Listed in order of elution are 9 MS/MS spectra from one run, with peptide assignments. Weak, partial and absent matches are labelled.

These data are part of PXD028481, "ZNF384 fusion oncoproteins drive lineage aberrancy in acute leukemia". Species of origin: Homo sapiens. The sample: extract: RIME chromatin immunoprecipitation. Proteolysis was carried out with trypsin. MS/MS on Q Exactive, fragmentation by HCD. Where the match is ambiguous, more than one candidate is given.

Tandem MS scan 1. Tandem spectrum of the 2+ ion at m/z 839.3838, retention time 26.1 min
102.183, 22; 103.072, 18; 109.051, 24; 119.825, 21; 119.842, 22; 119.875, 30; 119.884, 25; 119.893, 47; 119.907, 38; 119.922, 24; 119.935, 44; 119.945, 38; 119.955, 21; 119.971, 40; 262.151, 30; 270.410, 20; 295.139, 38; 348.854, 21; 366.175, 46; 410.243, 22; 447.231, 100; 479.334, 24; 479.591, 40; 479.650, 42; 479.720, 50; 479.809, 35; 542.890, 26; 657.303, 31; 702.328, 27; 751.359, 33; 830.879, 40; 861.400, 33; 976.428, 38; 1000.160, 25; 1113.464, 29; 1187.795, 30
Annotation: 262.151 -> y2, 976.428 -> y9, 702.328 -> b5, 479.720 -> y9-H2O++, 830.879 -> parent-NH3++
Match: YIFFMEPDANSTSR (confidence 60%)
Observed mass: 1676.753 Da

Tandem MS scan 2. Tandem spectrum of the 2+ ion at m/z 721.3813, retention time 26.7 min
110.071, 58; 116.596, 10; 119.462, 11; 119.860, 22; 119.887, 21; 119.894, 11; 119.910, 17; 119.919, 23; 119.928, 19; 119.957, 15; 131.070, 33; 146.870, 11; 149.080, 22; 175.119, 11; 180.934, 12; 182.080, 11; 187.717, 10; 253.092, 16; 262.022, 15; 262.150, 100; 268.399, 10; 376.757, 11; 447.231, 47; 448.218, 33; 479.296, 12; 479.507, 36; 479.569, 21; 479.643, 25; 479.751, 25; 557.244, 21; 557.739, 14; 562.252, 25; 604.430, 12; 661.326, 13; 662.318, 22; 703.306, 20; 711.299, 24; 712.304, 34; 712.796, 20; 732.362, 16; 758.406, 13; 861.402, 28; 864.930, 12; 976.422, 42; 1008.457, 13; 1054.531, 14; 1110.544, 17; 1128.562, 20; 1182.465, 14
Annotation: none made
Match: unidentified
Observed mass: 1440.748 Da

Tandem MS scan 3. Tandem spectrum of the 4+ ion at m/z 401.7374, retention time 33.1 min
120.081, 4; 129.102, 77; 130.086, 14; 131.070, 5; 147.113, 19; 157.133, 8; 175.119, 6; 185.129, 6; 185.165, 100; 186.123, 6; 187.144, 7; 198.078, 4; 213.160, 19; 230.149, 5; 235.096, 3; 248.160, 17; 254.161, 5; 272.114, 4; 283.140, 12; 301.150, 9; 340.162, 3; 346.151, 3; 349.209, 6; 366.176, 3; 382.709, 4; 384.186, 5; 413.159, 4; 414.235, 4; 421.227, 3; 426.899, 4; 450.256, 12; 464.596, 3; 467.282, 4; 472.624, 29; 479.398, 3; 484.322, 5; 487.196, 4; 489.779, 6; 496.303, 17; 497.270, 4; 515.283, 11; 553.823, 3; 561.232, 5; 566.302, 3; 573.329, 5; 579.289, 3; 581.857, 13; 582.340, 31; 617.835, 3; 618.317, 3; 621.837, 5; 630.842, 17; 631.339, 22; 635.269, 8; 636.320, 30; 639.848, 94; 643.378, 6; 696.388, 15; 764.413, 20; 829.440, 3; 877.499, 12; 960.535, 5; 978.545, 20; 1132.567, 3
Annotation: 175.119 -> y1, 639.848 -> y9++, 426.899 -> y9+++, 696.388 -> y10++, 464.596 -> y10+++, 213.160 -> b2, 764.413 -> b6, 382.709 -> b6++, 877.499 -> b7, 254.161 -> y2-H2O, 630.842 -> y9-H2O++, 631.339 -> y9-NH3++, 185.165 -> a2
Match: VLLHWDLLRWPR (confidence 90%)
Precursor mass error: +3.6 ppm | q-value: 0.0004 | Organism: Homo sapiens | Observed mass: 1602.920 Da | Order not shown by the fragments: V1-L2, H4-D6, L8-P11

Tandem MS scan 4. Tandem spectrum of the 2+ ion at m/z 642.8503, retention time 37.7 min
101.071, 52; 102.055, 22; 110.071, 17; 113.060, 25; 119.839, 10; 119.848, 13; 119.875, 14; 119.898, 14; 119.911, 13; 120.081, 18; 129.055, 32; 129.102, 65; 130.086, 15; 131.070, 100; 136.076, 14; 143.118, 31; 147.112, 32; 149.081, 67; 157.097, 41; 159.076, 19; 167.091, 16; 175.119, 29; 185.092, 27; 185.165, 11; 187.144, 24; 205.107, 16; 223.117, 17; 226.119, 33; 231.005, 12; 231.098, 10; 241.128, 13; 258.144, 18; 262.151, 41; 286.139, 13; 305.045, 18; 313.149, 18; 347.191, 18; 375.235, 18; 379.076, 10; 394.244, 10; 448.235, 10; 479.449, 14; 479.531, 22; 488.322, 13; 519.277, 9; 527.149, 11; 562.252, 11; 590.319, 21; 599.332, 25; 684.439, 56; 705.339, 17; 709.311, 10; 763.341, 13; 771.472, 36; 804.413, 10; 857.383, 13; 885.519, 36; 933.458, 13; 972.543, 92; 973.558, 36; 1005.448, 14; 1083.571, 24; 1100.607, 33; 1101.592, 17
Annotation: 175.119 -> y1, 262.151 -> y2, 375.235 -> y3, 488.322 -> y4, 684.439 -> y6, 771.472 -> y7, 885.519 -> y8, 972.543 -> y9, 1100.607 -> y10, 599.332 -> y11++, 185.092 -> b2, 313.149 -> b3, 1083.571 -> y10-NH3, 590.319 -> y11-H2O++, 157.097 -> a2, 101.071 -> Imm-Q
Match: SPQSNSPVLLSR (confidence 99%)
Precursor mass error: +2.1 ppm | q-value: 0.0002 | Organism: Homo sapiens | Observed mass: 1283.686 Da | Order not shown by the fragments: P7-V8

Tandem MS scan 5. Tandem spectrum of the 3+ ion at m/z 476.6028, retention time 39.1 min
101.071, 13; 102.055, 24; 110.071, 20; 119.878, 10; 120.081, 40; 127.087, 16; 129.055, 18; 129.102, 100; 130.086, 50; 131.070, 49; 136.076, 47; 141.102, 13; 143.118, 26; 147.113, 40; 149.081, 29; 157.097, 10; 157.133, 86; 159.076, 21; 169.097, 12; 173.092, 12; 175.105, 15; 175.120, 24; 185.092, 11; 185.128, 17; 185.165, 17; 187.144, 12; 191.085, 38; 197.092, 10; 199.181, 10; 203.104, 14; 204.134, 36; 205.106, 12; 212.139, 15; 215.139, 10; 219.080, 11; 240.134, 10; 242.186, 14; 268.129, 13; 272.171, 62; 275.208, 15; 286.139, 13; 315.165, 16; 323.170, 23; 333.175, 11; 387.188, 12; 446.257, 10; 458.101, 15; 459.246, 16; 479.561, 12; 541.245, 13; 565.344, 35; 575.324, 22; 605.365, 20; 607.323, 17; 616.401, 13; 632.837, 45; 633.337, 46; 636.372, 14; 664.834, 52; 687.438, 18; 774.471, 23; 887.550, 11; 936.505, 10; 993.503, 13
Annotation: none made
Match: unidentified
Observed mass: 1426.787 Da

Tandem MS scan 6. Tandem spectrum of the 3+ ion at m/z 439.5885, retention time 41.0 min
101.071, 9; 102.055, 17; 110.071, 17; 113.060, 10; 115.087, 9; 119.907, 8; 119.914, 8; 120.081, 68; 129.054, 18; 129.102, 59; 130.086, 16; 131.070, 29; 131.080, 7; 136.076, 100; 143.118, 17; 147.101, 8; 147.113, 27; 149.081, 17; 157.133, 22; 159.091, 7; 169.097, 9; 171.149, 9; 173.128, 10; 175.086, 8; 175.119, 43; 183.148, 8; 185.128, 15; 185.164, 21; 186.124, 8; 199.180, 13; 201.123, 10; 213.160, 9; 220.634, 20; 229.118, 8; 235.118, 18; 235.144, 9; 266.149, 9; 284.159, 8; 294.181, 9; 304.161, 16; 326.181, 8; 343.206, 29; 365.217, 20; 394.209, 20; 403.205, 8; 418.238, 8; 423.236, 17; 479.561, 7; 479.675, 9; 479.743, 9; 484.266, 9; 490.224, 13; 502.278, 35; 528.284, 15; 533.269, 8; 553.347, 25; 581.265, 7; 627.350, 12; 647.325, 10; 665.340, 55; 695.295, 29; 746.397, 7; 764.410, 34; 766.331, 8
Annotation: 175.119 -> y1, 343.206 -> y3, 220.634 -> y4++, 553.347 -> y5, 235.118 -> b2, 403.205 -> b4, 502.278 -> b5, 665.340 -> b6, 764.410 -> b7, 326.181 -> y3-NH3, 423.236 -> y4-NH3, 484.266 -> b5-H2O, 647.325 -> b6-H2O, 746.397 -> b7-H2O, 266.149 -> int. PPA, 365.217 -> int. PPAV, 528.284 -> int. PPAVY, 627.350 -> int. PPAVYV, 110.071 -> Imm-H, 136.076 -> Imm-Y
Match: HPPAVYVLPPAR (confidence 99%)
Precursor mass error: +2.7 ppm | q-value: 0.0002 | Observed mass: 1315.744 Da | Order not shown by the fragments: H1-P2, P3-A4, P10-A11

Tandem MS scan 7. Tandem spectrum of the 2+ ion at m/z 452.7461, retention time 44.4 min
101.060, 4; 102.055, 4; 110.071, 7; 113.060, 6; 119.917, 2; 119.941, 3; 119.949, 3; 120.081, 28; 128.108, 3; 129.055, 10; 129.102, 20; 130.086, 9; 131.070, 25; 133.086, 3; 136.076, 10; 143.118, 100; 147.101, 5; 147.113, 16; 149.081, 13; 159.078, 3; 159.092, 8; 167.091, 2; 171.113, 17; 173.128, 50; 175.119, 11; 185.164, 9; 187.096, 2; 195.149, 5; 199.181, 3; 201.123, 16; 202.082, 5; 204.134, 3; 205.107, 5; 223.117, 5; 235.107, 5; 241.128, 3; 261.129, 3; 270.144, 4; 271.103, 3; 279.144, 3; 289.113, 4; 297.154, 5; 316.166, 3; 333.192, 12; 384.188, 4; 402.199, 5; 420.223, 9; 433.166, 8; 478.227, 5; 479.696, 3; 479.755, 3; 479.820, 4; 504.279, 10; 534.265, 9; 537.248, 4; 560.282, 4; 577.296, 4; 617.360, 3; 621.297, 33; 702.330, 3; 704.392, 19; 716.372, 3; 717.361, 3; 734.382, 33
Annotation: 147.113 -> y1, 333.192 -> y2, 420.223 -> y3, 534.265 -> y4, 621.297 -> y5, 734.382 -> y6, 171.113 -> b2, 129.102 -> y1-H2O, 130.086 -> y1-NH3, 316.166 -> y2-NH3, 716.372 -> y6-H2O, 717.361 -> y6-NH3, 143.118 -> a2, 173.128 -> int. LS-CO, 201.123 -> int. LS, 202.082 -> int. SN, 271.103 -> int. SNS-H2O, 289.113 -> int. SNS, 402.199 -> int. LSNS, 159.092 -> Imm-W
Match: GILSNSWK (confidence 99%)
Precursor mass error: -4.2 ppm | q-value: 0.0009 | Organism: Homo sapiens | Observed mass: 903.478 Da | Order not shown by the fragments: G1-I2

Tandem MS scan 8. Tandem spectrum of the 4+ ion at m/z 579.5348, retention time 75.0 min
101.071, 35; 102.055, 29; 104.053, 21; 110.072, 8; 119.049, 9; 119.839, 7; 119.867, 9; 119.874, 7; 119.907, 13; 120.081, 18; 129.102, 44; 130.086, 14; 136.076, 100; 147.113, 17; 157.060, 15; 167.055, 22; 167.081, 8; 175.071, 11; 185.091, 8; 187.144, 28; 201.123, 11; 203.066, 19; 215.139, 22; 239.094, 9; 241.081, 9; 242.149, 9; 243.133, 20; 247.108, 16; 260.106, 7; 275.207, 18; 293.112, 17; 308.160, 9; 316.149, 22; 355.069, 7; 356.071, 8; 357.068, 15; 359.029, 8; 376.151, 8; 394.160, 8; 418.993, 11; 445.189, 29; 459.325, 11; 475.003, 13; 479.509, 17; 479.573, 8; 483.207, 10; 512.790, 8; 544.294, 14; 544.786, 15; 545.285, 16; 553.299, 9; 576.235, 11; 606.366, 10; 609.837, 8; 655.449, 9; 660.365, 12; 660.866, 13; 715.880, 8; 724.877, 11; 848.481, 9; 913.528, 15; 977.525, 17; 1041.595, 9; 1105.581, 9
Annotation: 147.113 -> y1, 275.207 -> y2, 459.325 -> y4, 606.366 -> y5, 848.481 -> y7, 977.525 -> y8, 1105.581 -> y9, 553.299 -> y9++, 609.837 -> y10++, 660.365 -> y11++, 724.877 -> y12++, 203.066 -> b2, 316.149 -> b3, 445.189 -> b4, 576.235 -> b5, 129.102 -> y1-H2O, 130.086 -> y1-NH3, 655.449 -> y6-CH4SO, 913.528 -> y8-CH4SO, 1041.595 -> y9-CH4SO, 544.294 -> y9-H2O++, 544.786 -> y9-NH3++, 715.880 -> y12-H2O++, 175.071 -> a2, 187.144 -> int. TL-CO, 215.139 -> int. TL, 242.149 -> int. LQ, 243.133 -> int. LE, 260.106 -> int. MQ, 293.112 -> int. YE, 376.151 -> int. YET-H2O, 394.160 -> int. YET, 101.071 -> Imm-Q, 102.055 -> Imm-E, 104.053 -> Imm-M, 136.076 -> Imm-Y, 545.285 -> y9-NH3++ isotope, 660.866 -> y11++ isotope
Match: SDLEMQYETLQEELM[Oxidation]ALKK (confidence 99%)
Precursor mass error: +1.2 ppm | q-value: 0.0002 | Organism: Homo sapiens | Observed mass: 2314.110 Da | Order not shown by the fragments: S1-D2, Q6-Y7, E13-L14, A16-L17

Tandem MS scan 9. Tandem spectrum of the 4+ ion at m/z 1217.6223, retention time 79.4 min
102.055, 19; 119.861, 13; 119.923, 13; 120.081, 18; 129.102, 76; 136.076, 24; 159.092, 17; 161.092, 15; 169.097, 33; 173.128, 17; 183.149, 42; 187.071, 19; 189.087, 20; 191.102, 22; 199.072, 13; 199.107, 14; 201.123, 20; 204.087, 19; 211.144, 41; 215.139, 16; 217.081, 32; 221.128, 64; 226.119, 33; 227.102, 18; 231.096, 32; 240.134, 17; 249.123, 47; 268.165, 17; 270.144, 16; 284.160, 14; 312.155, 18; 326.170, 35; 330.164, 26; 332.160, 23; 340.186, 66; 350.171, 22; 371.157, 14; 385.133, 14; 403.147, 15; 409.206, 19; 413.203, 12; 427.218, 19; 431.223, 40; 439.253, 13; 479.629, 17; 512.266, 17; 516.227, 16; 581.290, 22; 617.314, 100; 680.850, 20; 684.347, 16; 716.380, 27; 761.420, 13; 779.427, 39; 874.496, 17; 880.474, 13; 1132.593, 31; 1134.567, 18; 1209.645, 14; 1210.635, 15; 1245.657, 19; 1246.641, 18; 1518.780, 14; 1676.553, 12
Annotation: none made
Match: unknown
Observed mass: 4866.460 Da